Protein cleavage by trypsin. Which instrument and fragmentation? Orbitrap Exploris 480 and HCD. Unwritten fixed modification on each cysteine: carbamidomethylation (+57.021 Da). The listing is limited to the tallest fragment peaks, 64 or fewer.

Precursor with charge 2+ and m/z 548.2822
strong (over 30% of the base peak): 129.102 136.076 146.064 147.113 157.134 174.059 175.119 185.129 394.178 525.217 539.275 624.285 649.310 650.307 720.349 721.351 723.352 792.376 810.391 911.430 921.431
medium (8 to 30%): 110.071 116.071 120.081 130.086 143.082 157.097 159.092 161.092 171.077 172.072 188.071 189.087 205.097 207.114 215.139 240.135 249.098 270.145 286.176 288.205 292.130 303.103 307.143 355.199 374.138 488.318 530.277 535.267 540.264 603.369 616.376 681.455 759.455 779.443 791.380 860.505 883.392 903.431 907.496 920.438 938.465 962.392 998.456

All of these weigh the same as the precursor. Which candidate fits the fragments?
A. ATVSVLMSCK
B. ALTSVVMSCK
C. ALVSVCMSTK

ALTSVVMSCK, candidate B. Matched b and y ions by option: 4 for A, 10 for B and 3 for C.

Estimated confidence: 0.99
Ions assigned:
y1-H2O	129.102
y1-NH3	130.086
y1	147.113
a2	157.134
internal TS-CO	161.092
internal TS-H2O	171.077
b2	185.129
internal TS	189.087
internal LT	215.139
b3	286.176
y2	307.143
b4-H2O	355.199
y3	394.178
y4	525.217
precursor-H2O 2+	539.275
y5	624.285
y6	723.352
y7-H2O	792.376
y7	810.391
y8	911.430